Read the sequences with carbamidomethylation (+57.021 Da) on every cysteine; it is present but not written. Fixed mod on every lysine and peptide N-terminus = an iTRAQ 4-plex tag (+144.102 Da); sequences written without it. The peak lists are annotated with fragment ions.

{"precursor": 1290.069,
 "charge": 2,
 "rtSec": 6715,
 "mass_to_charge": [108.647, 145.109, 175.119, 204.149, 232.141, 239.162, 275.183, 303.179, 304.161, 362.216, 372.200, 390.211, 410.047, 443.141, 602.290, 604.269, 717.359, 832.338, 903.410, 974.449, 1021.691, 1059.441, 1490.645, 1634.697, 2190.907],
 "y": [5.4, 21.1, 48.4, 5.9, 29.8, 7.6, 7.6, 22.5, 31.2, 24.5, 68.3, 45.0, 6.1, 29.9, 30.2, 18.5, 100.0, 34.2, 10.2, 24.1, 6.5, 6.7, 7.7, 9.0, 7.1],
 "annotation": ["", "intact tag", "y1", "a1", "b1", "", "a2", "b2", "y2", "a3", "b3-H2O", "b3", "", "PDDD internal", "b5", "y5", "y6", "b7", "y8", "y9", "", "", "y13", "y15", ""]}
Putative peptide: SASPDDDLGSSNWEAADLGNEER (prob. 99%)
Mods: only the fixed ones
Formula: C102[13C]3H159N30[15N]O45
Backbone bonds with an ion: 13 of 22
From protein: Small acidic protein (Smap, Q9R0P4)
Protein positions: 15-37
Taxon: Mus musculus
Neutral mass: 2578.123 Da

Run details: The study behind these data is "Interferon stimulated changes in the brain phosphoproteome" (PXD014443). Species of origin: Mus musculus. Digestion was done with trypsin. The mass spectrometer was Q Exactive.